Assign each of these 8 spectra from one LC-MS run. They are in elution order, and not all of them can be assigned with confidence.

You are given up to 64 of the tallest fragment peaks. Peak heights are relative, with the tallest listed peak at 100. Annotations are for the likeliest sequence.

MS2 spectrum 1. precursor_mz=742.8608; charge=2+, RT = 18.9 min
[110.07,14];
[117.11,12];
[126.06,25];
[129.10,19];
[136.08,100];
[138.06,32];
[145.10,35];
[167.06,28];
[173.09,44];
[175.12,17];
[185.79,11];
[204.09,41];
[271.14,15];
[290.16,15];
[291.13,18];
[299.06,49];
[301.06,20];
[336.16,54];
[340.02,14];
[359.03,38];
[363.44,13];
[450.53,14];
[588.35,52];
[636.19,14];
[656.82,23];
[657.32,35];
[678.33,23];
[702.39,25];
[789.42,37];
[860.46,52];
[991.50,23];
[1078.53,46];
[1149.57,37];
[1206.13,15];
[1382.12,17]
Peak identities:
129.10: y1-18
136.08: imm Y
145.10: a2
173.09: b2
336.16: b3
588.35: y5
656.82: y12(2+)
657.32: y12(2+) iso1
702.39: y6
789.42: y7
860.46: y8
991.50: y9
1078.53: y10
1149.57: y11
Matches:
  TAYASMASNPTSRK 99%
Share of listed intensity explained: 57%

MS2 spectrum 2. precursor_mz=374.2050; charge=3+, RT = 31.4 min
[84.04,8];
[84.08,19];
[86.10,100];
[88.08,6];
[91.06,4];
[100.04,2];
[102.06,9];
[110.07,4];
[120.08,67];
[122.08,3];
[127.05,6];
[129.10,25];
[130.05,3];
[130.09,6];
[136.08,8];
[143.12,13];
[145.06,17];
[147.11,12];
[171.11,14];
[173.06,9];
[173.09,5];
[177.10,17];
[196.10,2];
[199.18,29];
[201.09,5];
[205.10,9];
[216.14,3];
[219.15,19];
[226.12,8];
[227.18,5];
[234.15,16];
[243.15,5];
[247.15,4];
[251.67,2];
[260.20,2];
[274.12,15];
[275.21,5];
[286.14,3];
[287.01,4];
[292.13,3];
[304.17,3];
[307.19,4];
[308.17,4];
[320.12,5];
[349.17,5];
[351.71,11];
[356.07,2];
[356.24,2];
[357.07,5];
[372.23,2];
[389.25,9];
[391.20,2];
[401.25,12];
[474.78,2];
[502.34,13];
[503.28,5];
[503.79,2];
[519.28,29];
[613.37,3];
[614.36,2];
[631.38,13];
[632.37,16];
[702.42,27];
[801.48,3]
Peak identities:
84.08: imm K-17
120.08: imm F
145.06: a2
173.06: b2
292.13: a3
320.12: b3
351.71: y5(2+)
401.25: y6(2+)
474.78: y7(2+)
702.42: y5
801.48: y6
Matches:
  GDFVKGRWR 90%
Share of listed intensity explained: 26%

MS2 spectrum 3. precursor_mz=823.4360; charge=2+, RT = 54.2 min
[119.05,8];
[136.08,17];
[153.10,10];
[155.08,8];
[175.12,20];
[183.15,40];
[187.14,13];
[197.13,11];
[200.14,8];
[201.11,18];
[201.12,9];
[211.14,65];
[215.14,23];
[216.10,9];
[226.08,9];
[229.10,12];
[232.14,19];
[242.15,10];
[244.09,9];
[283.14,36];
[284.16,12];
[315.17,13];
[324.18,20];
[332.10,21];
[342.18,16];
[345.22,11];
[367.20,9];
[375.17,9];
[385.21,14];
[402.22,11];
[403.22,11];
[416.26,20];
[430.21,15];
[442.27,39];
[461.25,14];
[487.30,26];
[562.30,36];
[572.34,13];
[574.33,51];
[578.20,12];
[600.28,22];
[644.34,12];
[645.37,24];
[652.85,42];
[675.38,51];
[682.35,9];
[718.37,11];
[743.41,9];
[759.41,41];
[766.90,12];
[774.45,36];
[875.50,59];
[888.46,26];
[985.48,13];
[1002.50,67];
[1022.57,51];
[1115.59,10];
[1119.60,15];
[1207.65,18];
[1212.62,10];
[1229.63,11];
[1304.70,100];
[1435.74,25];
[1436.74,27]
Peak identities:
155.08: internal-PG
175.12: y1
183.15: a2
187.14: internal-IT-28
197.13: internal-IT-18
201.11: internal-PM-28
201.12: internal-TV
211.14: b2
215.14: internal-IT
216.10: internal-QS
229.10: internal-PM
283.14: internal-PGQ
324.18: b3-18
342.18: b3
430.21: internal-PGQF
461.25: y4
562.30: y5
644.34: y12-17(2+)
652.85: y12(2+)
675.38: y6
718.37: y13(2+)
766.90: y14(2+)
774.45: y7
875.50: y8
1022.57: y9
1207.65: y11
1304.70: y12
1435.74: y13
1436.74: y13 iso1
Matches:
  LPMPGQFTVITAQSR 90%
Share of listed intensity explained: 57%

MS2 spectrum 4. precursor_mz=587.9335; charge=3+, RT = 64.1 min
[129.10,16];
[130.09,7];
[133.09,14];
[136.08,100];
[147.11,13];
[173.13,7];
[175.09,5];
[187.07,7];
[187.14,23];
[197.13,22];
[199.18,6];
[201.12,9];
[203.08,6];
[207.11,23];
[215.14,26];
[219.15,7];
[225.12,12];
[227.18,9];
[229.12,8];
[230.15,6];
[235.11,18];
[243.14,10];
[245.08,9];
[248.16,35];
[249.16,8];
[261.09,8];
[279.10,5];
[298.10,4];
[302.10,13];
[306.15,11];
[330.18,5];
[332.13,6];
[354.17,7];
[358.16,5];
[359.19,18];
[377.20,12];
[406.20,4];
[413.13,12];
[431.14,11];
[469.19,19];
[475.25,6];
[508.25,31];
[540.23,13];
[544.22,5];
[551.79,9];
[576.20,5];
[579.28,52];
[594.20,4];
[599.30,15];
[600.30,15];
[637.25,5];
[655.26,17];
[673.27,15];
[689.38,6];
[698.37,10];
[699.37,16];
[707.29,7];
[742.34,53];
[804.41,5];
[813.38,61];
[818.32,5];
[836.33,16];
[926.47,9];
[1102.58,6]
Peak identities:
129.10: y1-18
130.09: y1-17
136.08: imm Y
147.11: y1
175.09: internal-AM-28
187.07: internal-DA
203.08: internal-AM
207.11: internal-AY-28
215.14: a2
225.12: b2-18
230.15: y2-18
235.11: internal-AY
243.14: b2
245.08: internal-ED
248.16: y2
261.09: internal-ME
279.10: internal-DY
302.10: internal-DAD
306.15: internal-AYA
332.13: internal-AME
354.17: b3-18
358.16: internal-LED
359.19: y3-18
377.20: y3
431.14: internal-EDAD
469.19: b4-18
508.25: y4
540.23: b5-18
579.28: y5
655.26: b6-18
673.27: b6
742.34: y6
813.38: y7
818.32: b7-18
836.33: b7
926.47: y8
Matches:
  ELEDADYLAYAMETK 99%
Share of listed intensity explained: 73%

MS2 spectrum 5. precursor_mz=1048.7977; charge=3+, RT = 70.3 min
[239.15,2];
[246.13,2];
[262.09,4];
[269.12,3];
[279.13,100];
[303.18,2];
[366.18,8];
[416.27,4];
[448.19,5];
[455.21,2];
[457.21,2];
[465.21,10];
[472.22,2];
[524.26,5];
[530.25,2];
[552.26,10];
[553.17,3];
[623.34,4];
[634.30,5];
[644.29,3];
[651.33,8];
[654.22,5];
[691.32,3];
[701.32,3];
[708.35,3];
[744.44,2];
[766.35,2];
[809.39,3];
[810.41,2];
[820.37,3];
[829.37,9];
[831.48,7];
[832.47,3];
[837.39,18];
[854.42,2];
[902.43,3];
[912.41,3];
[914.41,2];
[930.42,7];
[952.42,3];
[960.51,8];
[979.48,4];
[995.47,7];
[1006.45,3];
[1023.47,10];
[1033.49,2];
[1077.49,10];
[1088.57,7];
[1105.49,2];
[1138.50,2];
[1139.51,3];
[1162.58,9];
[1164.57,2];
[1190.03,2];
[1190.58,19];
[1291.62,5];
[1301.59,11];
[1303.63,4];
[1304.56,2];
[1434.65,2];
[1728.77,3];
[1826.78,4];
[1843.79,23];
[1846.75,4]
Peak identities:
239.15: b2-17
262.09: internal-TC(+57.02)
269.12: internal-PGN
279.13: y2
366.18: internal-PPGN
455.21: internal-PGNW
465.21: y3
472.22: internal-WVGE
530.25: b4
552.26: internal-PPGNW
553.17: internal-C(+57.02)NYD
644.29: b5
651.33: internal-PPGNWV
701.32: b6
829.37: b7
902.43: a8
912.41: b8-18
930.42: b8
1077.49: b9
1162.58: a10
1190.58: b10
1291.62: b11
1301.59: y11
1728.77: b14
1843.79: b15
Matches:
  VRC(+57.02)NNGQTFITC(+57.02)NYDPPGNWVGEWPY 90%
Share of listed intensity explained: 62%

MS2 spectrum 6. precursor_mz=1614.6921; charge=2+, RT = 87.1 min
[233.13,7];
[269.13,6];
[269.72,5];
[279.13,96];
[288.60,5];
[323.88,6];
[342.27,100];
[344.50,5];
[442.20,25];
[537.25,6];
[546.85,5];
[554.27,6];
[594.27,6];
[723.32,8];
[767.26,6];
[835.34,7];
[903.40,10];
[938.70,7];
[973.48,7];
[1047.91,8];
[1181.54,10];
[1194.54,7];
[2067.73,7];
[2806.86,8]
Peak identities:
269.13: internal-PGN
279.13: y2
442.20: y3
554.27: internal-PGNWV
1181.54: y10
Matches:
  VQC(+57.02)TNTWWFVSC(+57.02)NYNSPGNWVGEYPY 60%

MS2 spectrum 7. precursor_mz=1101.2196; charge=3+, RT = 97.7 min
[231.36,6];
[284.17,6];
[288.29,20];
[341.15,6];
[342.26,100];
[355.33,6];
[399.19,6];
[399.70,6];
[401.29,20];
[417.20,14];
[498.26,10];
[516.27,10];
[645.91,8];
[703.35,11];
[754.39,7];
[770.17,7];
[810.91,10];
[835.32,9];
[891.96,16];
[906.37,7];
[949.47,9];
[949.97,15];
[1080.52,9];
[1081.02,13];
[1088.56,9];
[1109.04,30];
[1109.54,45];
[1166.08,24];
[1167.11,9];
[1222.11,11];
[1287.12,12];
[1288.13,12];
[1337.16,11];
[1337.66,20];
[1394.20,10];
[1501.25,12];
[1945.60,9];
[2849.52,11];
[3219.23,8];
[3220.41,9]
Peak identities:
284.17: b3-18
399.19: b4-18
401.29: y3
417.20: b4
498.26: b5-18
516.27: b5
703.35: y12(2+)
891.96: y15(2+)
949.47: y16(2+)
949.97: y16(2+) iso1
1080.52: y18(2+)
1081.02: y18(2+) iso1
1109.04: y19(2+)
1109.54: y19(2+) iso1
1222.11: y21(2+)
1337.16: y23(2+)
1337.66: y23(2+) iso1
Matches:
  TTVDVITELLGFDDYITPYSEARGEDILR 90%
Share of listed intensity explained: 45%

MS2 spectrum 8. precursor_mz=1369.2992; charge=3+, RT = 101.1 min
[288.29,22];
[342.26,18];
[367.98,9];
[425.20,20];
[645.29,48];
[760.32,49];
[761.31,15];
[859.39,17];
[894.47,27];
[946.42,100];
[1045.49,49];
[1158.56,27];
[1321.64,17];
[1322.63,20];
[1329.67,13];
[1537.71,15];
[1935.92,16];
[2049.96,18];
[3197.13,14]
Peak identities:
425.20: y3
645.29: y5
760.32: y6
859.39: y7
894.47: b9
946.42: y8
1045.49: y9
1158.56: y10
1321.64: y11
1537.71: y13
1935.92: b19
Matches:
  TIDASIHGVSGSGFTQTFEIDYQNSEYIVSVDGYYDK 90%
Share of listed intensity explained: 75%

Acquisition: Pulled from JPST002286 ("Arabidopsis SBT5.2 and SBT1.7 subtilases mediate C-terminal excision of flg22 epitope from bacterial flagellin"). Conditions of this sample: organism: Arabidopsis thaliana; strain: Columbia; material: submerged culture medium; genotype: wild type; medium: B5 liquid medium with 1% sucrose; extract: Lys-C/trypsin digest. Enzymatic digestion was performed using trypsin. Note that the data were acquired on Q Exactive with HCD fragmentation.